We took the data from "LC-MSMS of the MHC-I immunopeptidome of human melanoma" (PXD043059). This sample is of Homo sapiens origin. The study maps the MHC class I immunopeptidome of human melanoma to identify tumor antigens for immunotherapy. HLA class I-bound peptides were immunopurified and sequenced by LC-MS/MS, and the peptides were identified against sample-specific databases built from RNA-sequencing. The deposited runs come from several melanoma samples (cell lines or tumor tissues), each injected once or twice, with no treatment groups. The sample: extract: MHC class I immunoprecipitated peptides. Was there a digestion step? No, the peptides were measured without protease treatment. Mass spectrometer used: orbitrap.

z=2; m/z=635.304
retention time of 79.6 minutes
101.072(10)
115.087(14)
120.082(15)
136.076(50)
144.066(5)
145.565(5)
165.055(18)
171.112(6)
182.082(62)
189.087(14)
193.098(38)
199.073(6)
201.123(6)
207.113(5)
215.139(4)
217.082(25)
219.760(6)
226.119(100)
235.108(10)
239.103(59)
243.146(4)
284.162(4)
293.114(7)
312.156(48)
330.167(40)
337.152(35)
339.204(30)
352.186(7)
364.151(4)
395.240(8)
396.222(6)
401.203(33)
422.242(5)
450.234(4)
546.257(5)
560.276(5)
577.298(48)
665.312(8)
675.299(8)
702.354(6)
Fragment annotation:
m/z 101.072: Q immonium
m/z 136.076: Y immonium
m/z 171.112: internal IG
m/z 182.082: y_1
m/z 189.087: a_2
m/z 199.073: b_2-H2O
m/z 207.113: internal AY-CO
m/z 215.139: internal TI
m/z 217.082: b_2
m/z 226.119: internal PQ
m/z 235.108: internal AY
m/z 239.103: y_2
m/z 293.114: internal YE
m/z 312.156: b_3-H2O
m/z 330.167: b_3
m/z 339.204: internal PQI
m/z 352.186: y_3
m/z 364.151: internal AYE
m/z 396.222: internal PQIG
m/z 401.203: b_4
m/z 546.257: b_5-H2O
m/z 560.276: y_5-NH3
m/z 577.298: y_5
m/z 675.299: b_6-H2O
Match: DTIAYEPQIGY
How sure: firm, 99%
PTMs: none | Calculated mass: 1268.5925 Da | Share of listed intensity explained: 76% | Backbone bonds with an ion: 7 of 10 | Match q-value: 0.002 | Protein: Membrane-bound transcription factor site-2 protease (MBTPS2, O43462) | Location: 298-308 | Organism: Homo sapiens | Order not shown by the fragments: D1-T2, Y5-E6, P7-Q8